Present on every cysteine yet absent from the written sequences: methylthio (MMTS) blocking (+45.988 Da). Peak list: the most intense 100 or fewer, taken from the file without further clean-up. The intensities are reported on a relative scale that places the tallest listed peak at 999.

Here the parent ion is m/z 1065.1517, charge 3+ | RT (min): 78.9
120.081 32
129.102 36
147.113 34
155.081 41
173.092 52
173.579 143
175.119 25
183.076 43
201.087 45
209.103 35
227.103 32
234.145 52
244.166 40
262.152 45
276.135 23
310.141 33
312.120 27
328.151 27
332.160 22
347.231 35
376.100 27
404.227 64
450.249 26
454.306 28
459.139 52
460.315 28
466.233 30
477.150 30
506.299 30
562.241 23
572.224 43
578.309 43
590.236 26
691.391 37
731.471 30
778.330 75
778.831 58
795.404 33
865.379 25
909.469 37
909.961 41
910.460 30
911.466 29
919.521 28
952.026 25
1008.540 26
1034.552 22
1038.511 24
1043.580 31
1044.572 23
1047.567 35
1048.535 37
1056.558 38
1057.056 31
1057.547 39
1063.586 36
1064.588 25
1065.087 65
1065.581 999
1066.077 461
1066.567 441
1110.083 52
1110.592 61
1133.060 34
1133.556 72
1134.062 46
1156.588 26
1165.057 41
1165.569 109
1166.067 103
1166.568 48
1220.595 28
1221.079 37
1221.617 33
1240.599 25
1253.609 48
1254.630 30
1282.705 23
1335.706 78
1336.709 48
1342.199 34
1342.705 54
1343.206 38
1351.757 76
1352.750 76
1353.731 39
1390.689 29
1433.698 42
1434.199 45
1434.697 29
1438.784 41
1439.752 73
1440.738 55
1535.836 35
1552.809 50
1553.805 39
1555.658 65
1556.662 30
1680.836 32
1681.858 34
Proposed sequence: CPETLFQPSFIGMESAGIHETTYNSIM[+15.9949]K (0.90)
Modified residues: oxidation on M27 | Molecular formula: C139H213N33O45S4 | Calculated mass: 3192.4276 Da | Explained intensity: 7% | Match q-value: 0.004 | Order not fixed by the main ion series: C1-E3, F6-Q7, P8-M27
Matched peaks: 459.139 is b(4)-H2O | 572.224 is b(5)-H2O | 1165.057 is y(21)++ | 909.469 is y(8)-CH4SO | 129.102 is y(1)-H2O | 147.113 is y(1) | 120.081 is Imm-F | 477.150 is b(4) | 376.100 is b(3) | 590.236 is b(5) | 865.379 is b(7) | 1038.511 is y(9)-CH4SO | 562.241 is a(5)

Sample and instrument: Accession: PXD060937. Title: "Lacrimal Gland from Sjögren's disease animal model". Origin (species): Mus musculus. The sample: material: lacrimal gland; strain: NOR/LtJ (NOD-derived); health: Sjögren's disease model (dry eye); time: 38 weeks of age; extract: urea lysate, S-Trap tryptic digest. Enzyme used for proteolysis: trypsin. MS/MS on Orbitrap Fusion ETD, fragmentation by HCD.